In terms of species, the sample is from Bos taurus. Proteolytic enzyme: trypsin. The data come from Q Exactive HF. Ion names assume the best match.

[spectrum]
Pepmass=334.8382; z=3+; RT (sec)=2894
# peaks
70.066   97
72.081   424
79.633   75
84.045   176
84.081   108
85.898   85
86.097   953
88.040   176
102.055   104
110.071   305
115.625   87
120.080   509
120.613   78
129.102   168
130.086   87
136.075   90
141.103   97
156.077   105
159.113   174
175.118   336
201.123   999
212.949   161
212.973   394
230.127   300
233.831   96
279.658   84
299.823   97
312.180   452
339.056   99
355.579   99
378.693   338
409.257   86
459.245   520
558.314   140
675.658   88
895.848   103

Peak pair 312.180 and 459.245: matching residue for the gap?
Measured gap 147.065 versus residue mass 147.068: a match to phenylalanine (F).

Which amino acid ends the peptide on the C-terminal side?
Arginine, symbol R.

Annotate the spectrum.
201.123 -> a2+ | 86.097 -> imm(L/I) | 459.245 -> y3+ | 120.080 -> imm(F) | 312.180 -> y2+ | 72.081 -> imm(V) | 378.693 -> y6-H2O++ | 175.118 -> y1+ | 110.071 -> imm(H) | 230.127 -> y3++ | 84.045 -> imm(E-H2O) | 88.040 -> a1+ | 558.314 -> y4+ | 102.055 -> imm(E) | 279.658 -> y4++

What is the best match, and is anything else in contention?
DLESVFHR
Posterior probability: 0.95

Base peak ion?
The signal at m/z 201.123 is annotated a2+: the first 2 residues (DL), charge 1+, minus CO.

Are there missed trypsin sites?
Count: 0.

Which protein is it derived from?
Lamin-B2 (LMNB2, F1MJI7), residues 155 to 162.